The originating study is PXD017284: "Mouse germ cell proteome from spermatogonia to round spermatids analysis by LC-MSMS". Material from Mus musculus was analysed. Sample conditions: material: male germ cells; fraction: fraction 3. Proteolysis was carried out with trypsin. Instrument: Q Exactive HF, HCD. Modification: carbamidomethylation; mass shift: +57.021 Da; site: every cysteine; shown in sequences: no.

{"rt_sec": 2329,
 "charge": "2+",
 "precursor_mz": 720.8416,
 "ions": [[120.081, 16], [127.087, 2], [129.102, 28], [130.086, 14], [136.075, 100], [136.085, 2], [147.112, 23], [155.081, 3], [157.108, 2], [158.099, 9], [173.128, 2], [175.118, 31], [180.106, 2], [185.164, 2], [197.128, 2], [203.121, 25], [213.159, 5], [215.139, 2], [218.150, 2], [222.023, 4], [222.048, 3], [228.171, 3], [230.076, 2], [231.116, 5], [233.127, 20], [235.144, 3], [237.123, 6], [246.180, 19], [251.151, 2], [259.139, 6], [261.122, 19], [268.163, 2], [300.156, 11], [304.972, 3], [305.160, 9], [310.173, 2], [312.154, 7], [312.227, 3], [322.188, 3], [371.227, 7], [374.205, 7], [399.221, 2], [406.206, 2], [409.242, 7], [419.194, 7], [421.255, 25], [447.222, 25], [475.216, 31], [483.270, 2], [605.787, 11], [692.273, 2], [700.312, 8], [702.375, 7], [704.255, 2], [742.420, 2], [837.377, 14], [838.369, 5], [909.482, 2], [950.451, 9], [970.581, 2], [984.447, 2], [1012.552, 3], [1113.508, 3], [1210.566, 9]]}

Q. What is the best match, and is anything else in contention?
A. MVPYLHSDSTYK (confidence 0.99)

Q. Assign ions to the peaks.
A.
129.102 y1-H2O
130.086 y1-NH3
136.075 immonium Y
147.112 y1
203.121 a2
231.116 b2
310.173 y2
374.205 PYL internal
419.194 y7 2+
605.787 y10 2+
700.312 y6
837.377 y7
950.451 y8
1113.508 y9
1210.566 y10